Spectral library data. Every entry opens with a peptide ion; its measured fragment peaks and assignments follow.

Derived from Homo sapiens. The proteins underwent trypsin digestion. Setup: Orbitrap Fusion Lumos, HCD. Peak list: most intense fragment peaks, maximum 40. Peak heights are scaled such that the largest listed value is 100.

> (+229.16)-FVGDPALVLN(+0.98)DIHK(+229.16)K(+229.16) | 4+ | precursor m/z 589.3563
• mz[178.316]=6.9
• mz[178.336]=10.9
• mz[185.164]=7.9
• mz[199.180]=9.0
• mz[230.170]=27.7 tag ion
• mz[367.271]=13.8 y2++
• mz[373.208]=18.7
• mz[376.276]=25.7 y1
• mz[377.238]=6.4 b1
• mz[393.233]=21.6
• mz[408.726]=7.5
• mz[435.800]=30.0 y3++
• mz[442.942]=7.9 y7+++
• mz[447.311]=10.7
• mz[476.304]=11.8 b2
• mz[490.286]=22.2
• mz[492.342]=34.9 y4++
• mz[518.349]=7.7
• mz[539.826]=9.9
• mz[549.855]=34.1 y5++
• mz[558.310]=7.8
• mz[561.360]=32.9
• mz[607.368]=68.2 y6++
• mz[621.357]=10.3
• mz[629.348]=15.1
• mz[648.356]=100.0 b4
• mz[663.409]=8.9
• mz[663.911]=95.0 y7++
• mz[685.878]=9.5
• mz[692.920]=13.9
• mz[693.419]=15.8
• mz[713.445]=62.9 y8++
• mz[742.427]=12.6
• mz[750.401]=12.7
• mz[769.986]=23.8 y9++
• mz[788.452]=8.6 a6
• mz[815.450]=9.0
• mz[816.444]=91.8 b6
• mz[929.527]=34.9 b7
• mz[1028.591]=7.9 b8
Conf.: 99%

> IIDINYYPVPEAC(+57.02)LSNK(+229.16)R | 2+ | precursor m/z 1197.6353
• mz[136.076]=8.8 immonium Y
• mz[178.318]=15.1
• mz[178.338]=13.1
• mz[199.180]=26.7 a2
• mz[201.122]=14.9 int LS
• mz[227.175]=9.7 b2
• mz[228.134]=8.9 int IN
• mz[229.118]=12.1 int ID
• mz[230.169]=10.9 tag ion
• mz[250.119]=10.0 int NY-CO
• mz[278.114]=11.2 int NY
• mz[317.223]=7.1
• mz[342.203]=65.9 b3
• mz[343.161]=27.1 int DIN
• mz[391.196]=19.5 int INY
• mz[441.175]=14.8 int NYY
• mz[456.245]=12.4 int IDIN
• mz[460.243]=14.3
• mz[506.226]=23.0 int DINY
• mz[532.378]=7.2 y2
• mz[569.325]=8.6 b5
• mz[602.288]=7.8
• mz[619.309]=15.6
• mz[652.354]=31.1 y9++
• mz[732.397]=11.5 b6
• mz[750.414]=27.6 y11++
• mz[831.932]=8.0 y12++
• mz[832.445]=11.5
• mz[1027.547]=11.5
• mz[1077.603]=19.2 y7
• mz[1189.638]=7.2 y8-NH3
• mz[1286.673]=11.5 y9-NH3
• mz[1303.693]=64.9 y9
• mz[1402.746]=7.0 y10
• mz[1482.814]=7.9 y11-NH3
• mz[1483.800]=8.6
• mz[1499.817]=82.7 y11
• mz[1500.818]=100.0 y11 isotope
• mz[1662.851]=11.6
• mz[1663.881]=15.9
Conf.: 99%

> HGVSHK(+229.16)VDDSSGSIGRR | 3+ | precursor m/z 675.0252
• mz[110.071]=41.9 immonium H
• mz[175.119]=72.7 y1
• mz[195.088]=43.5 b2
• mz[230.171]=11.8 tag ion
• mz[276.146]=22.5 b3-H2O
• mz[294.157]=22.2 b3
• mz[410.227]=55.3 y8++
• mz[438.257]=16.3 b6++
• mz[467.740]=39.0 y9++
• mz[545.305]=21.2 b8++
• mz[602.818]=21.3 b9++
• mz[622.993]=28.2
• mz[629.341]=38.1 y16+++
• mz[655.017]=19.9
• mz[661.020]=9.1
• mz[663.020]=12.0
• mz[663.348]=24.4
• mz[669.024]=71.9 p-H2O+++
• mz[669.355]=100.0 p-NH3+++
• mz[787.410]=9.0
• mz[802.419]=9.8 y8-NH3
• mz[819.444]=24.7 y8
• mz[821.946]=10.8 y13++
• mz[856.450]=13.8 y14-H2O++
• mz[856.949]=21.1 y14-NH3++
• mz[865.459]=39.6 y14++
• mz[903.968]=9.2
• mz[906.484]=9.2 y15-NH3++
• mz[911.480]=11.7
• mz[914.995]=14.2 y15++
• mz[915.968]=8.8 b16-H2O++
• mz[916.465]=11.2 y9-H2O
• mz[917.449]=10.0 y9-NH3
• mz[924.466]=9.8
• mz[924.975]=53.4 b16++
• mz[933.475]=32.3
• mz[943.506]=37.4 y16++
• mz[1067.566]=9.6
• mz[1089.597]=20.4 b8
• mz[1204.625]=19.1 b9
Conf.: 99%

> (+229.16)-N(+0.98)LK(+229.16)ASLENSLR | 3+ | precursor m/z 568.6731
• mz[120.081]=4.3
• mz[158.092]=3.6 y1-NH3
• mz[175.119]=19.1 y1
• mz[178.319]=6.2
• mz[178.339]=4.1
• mz[230.170]=18.2 tag ion
• mz[248.181]=13.0
• mz[273.212]=8.8
• mz[345.197]=61.6 b1
• mz[376.275]=4.2
• mz[443.792]=2.8 b4++
• mz[458.284]=3.0 b2
• mz[487.307]=7.3 b5++
• mz[489.278]=9.5 y4
• mz[529.851]=2.9
• mz[543.850]=7.1 b6++
• mz[558.665]=3.8
• mz[562.669]=4.9 p-H2O+++
• mz[563.000]=5.6 p-NH3+++
• mz[608.371]=18.3 b7++
• mz[623.870]=5.6 y9++
• mz[665.393]=18.9 b8++
• mz[671.405]=2.9 y10-H2O++
• mz[680.411]=100.0 y10++
• mz[694.909]=6.2
• mz[699.903]=7.7 b9-H2O++
• mz[708.907]=18.4 b9++
• mz[714.922]=8.7
• mz[737.924]=13.1
• mz[765.440]=11.4
• mz[773.440]=4.0
• mz[773.943]=37.4
• mz[774.444]=43.9
• mz[818.437]=3.7 y7
• mz[871.544]=3.2
• mz[889.472]=5.7 y8
• mz[1202.683]=6.4
• mz[1203.686]=8.1
• mz[1389.760]=3.2
• mz[1391.741]=3.2
Conf.: 99%